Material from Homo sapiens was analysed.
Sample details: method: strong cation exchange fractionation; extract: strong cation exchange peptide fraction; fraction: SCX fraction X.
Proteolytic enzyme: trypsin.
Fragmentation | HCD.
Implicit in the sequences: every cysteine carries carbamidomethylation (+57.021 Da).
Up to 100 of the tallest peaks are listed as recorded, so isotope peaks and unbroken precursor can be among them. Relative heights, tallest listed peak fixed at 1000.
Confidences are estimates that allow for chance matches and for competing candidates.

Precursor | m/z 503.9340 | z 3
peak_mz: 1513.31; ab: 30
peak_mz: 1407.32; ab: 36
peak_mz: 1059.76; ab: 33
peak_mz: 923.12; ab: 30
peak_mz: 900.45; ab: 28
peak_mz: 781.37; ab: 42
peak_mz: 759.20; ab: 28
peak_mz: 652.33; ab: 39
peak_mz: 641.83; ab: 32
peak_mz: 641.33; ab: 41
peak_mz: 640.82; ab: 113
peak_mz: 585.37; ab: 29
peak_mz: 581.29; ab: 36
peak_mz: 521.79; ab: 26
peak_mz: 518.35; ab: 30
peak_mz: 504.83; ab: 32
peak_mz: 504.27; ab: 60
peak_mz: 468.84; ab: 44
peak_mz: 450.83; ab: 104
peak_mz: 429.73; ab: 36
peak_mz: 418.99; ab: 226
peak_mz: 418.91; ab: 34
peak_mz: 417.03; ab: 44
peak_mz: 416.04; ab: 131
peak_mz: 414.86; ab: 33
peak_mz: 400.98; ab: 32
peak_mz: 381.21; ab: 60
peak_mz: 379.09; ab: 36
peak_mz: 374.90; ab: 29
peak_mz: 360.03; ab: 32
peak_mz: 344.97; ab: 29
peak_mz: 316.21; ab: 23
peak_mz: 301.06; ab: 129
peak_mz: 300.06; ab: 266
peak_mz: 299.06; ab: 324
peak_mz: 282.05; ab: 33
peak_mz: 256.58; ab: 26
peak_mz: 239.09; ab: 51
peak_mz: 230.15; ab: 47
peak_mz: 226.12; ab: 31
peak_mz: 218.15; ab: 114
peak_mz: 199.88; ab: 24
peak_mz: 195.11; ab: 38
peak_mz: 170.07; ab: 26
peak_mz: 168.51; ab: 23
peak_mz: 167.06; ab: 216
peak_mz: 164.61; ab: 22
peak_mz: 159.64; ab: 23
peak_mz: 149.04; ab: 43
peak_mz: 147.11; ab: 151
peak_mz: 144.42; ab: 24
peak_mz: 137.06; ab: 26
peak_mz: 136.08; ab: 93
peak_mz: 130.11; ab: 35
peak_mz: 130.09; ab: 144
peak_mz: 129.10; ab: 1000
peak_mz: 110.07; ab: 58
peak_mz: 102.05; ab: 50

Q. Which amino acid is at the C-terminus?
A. It is lysine (K).

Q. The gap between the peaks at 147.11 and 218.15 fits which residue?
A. Delta = 71.04; match: alanine (A) (residue mass 71.04).

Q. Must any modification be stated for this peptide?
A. No, there is none to report.

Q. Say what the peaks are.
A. 147.11 (y1 +K) | 218.15 (y2 +A) | 381.21 (y3 +Y) | 581.29 (y5 +AE) | 652.33 (y6 +A) | 781.37 (y7 +E) | 640.82 (y11^2+) | 230.15 (b2 +TK) | 429.73 (b7^2+) | 129.10 (y1-H2O) | 130.09 (y1-NH3) | 102.05 (Imm-E) | 136.08 (Imm-Y) | 130.11 (y1-H2O isotope) | 641.33 (y11^2+ isotope) | 641.83 (y11^2+ 2nd isotope)

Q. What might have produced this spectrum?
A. TKKNKEEAAEYAK, 99%

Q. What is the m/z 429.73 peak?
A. m/z 429.73: b7^2+, the first 7 residues (TKKNKEE), charge 2+.

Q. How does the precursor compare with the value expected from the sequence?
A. The calculated value is m/z 503.9351, and the resulting error is -2.2 ppm.